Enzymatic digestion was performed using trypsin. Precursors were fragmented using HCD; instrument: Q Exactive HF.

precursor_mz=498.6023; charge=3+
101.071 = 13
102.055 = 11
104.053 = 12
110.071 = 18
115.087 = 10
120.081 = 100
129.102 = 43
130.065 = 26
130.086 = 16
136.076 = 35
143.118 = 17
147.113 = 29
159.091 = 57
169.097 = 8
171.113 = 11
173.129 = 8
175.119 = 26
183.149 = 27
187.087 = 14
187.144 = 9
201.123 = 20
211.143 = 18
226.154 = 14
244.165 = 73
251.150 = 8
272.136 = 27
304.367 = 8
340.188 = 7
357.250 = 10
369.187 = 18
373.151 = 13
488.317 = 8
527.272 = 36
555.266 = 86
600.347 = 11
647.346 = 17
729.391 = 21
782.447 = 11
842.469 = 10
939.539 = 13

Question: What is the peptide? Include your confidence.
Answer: RDPWPLEGWLPK
ID confidence: 99%
Alternative assignments: none

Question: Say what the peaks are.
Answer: 102.06 (E immonium); 129.10 (y1-H2O); 130.09 (y1-NH3); 147.11 (y1); 159.09 (W immonium); 183.15 (int(PL-CO)); 211.14 (int(PL)); 226.15 (y2-H2O); 244.17 (y2); 272.14 (b2); 340.19 (int(PLE)); 357.25 (y3); 369.19 (b3); 373.15 (int(EGW)); 527.27 (a4); 555.27 (b4); 600.35 (y5); 729.39 (y6); 842.47 (y7)

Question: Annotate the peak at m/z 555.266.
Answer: At m/z 555.266 the ion is b4, which denotes the first 4 residues (RDPW), charge 1+.

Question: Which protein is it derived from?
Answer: SH3 domain-containing protein (PCOR1329_LOCUS83638, A0ABN9Y8Y5, Prorocentrum cordatum), residues 662 to 673.